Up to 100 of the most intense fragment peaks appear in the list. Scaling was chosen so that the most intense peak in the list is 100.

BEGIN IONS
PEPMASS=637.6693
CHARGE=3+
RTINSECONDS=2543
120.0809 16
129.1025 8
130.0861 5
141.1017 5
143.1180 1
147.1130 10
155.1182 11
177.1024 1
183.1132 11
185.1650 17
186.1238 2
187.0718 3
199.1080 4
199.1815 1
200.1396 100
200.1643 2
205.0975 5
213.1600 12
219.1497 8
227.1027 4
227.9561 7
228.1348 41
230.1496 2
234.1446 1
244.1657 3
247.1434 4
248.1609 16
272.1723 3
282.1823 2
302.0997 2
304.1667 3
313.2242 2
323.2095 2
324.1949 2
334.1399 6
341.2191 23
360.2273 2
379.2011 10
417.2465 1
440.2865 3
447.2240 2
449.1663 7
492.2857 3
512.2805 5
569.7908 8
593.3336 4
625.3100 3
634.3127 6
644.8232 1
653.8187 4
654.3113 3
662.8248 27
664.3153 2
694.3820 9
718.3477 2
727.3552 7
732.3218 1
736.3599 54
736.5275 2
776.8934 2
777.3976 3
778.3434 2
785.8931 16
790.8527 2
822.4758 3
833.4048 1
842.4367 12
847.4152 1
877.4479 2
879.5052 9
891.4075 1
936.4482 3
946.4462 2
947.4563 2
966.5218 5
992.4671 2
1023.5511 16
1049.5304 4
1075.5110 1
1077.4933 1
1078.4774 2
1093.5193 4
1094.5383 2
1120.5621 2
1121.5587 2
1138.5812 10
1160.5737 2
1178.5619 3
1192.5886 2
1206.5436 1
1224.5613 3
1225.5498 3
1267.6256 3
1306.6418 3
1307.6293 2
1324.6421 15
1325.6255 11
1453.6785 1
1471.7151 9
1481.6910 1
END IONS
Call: NILVFGEDGSGKTTLMTK
How sure: almost certain, 99%
Other possibilities: none
Mods: none
Formula: C83H139N21O28S
Calculated monoisotopic mass: 1909.9819 Da
Precursor error: +2.2 ppm
Matched intensity: 81%
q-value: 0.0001
Residues the ladder does not order: N1-I2
Peak identities:
mz,ion
200.1396,a2
736.3599,y14^2
228.1348,b2
662.8248,y13^2
341.2191,b3
185.1650,internal LV-28
248.1609,y2
1023.5511,y10
785.8931,y15^2
120.0809,imm(F)
1324.6421,y13
842.4367,y16^2
213.1600,internal LV
147.1130,y1
1138.5812,y11
379.2011,y3
694.3820,y6
1471.7151,y14
879.5052,y8
129.1025,y1-18
219.1497,internal VF-28
569.7908,y11^2
449.1663,internal FGED
727.3552,y14-18^2
634.3127,y12^2
334.1399,internal FGE
205.0975,internal FG
130.0861,y1-17
512.2805,y10^2
966.5218,y9
653.8187,y13-18^2
593.3336,y5
247.1434,internal VF
492.2857,y4
1267.6256,y12
1306.6418,y13-18
304.1667,internal VFG
625.3100,y12-18^2
822.4758,y7
777.3976,y15-18^2 M+1
187.0718,internal GE
654.3113,y13-17^2
440.2865,b4
230.1496,y2-18
302.0997,internal GED
776.8934,y15-18^2
1121.5587,y11-17
1120.5621,y11-18
313.2242,a3
360.2273,internal LVF
323.2095,b3-18
324.1949,b3-17
186.1238,internal GK
177.1024,internal FG-28

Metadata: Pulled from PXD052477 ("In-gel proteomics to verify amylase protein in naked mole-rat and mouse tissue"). Organisms in this study: Mus musculus and Heterocephalus glaber. Recorded for this sample: extract: in-gel tryptic digest. Cleavage enzyme: trypsin. How were the spectra acquired? On Orbitrap Exploris 480, using HCD.